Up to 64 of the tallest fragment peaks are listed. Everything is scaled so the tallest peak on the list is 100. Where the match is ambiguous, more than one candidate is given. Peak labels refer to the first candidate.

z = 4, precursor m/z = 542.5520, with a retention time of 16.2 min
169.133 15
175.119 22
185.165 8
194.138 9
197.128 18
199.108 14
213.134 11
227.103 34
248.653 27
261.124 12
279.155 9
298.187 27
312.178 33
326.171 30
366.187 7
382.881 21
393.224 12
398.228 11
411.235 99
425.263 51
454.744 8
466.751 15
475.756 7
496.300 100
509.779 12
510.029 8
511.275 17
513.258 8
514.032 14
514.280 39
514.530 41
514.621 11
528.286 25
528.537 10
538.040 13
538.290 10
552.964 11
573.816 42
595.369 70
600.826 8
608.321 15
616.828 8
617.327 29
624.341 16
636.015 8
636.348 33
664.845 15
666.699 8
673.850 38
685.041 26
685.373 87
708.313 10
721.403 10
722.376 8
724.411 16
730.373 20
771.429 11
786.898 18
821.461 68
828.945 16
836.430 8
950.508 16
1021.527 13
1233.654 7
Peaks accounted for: none
Proposed peptide: unassigned
Neutral mass: 2166.179 Da

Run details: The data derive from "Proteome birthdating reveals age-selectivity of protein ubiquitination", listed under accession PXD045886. Organism: Homo sapiens. Sample conditions: treatment: vehicle (DMSO). The protease here was trypsin. These are HCD spectra acquired on Orbitrap Fusion Lumos.